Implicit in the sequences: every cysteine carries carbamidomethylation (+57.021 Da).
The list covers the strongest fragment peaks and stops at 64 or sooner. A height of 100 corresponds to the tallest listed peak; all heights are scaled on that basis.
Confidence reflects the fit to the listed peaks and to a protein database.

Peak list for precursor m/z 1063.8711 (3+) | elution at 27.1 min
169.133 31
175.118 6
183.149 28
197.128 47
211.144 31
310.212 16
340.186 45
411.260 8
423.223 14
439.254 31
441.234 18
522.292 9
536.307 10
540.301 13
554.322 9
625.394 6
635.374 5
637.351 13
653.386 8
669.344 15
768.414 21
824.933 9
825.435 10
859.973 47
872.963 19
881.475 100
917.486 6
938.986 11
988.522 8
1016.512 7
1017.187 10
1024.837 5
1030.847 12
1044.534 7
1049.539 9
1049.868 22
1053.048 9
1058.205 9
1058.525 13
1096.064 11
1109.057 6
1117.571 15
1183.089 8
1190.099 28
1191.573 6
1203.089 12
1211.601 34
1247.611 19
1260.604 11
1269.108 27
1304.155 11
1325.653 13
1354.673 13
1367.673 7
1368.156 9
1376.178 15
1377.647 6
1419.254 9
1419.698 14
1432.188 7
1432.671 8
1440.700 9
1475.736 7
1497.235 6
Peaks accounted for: y16(2+) (881.48) | b2 (197.13) | internal PLE (340.19) | y22(2+) (1211.60) | internal PL (211.14) | b4 (439.25) | a2 (169.13) | internal PL-CO (183.15) | y23(2+) (1269.11) | b7 (768.41) | y16-NH3(2+) (872.96) | internal PLET (441.23) | b3 (310.21) | internal PLETLD (669.34) | y25(2+) (1376.18) | y20(2+) (1117.57) | b5 (540.30) | y5 (637.35) | b25(2+) (1325.65) | y28(3+) (1030.85) | y22-NH3(2+) (1203.09) | y17(2+) (938.99) | y23-NH3(2+) (1260.60) | b8 (825.44) | y26(2+) (1440.70) | b5-H2O (522.29) | y19(2+) (1053.05) | y15(2+) (824.93) | a4 (411.26) | y18(2+) (988.52) | b6 (653.39) | y21(2+) (1183.09) | y26-NH3(2+) (1432.19) | y14-NH3 (1475.74) | y25-NH3(2+) (1367.67) | y19-NH3(2+) (1044.53) | a6 (625.39) | y27(2+) (1497.24) | y1 (175.12) | y20-NH3(2+) (1109.06) | b6-H2O (635.37)
Leading candidate: VPLETLDGMEEVDIRPGTQSGQSIPK[Carbamyl]HGR
Match probability: 75%

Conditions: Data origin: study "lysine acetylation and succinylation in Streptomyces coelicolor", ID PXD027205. Biological source: Streptomyces coelicolor. Sample conditions: strain: M145; material: mycelium cells; medium: TSB with 50 mM glucose; time: log phase, 2 days. Digest: trypsin. Data were collected with HCD fragmentation on Q Exactive HF-X.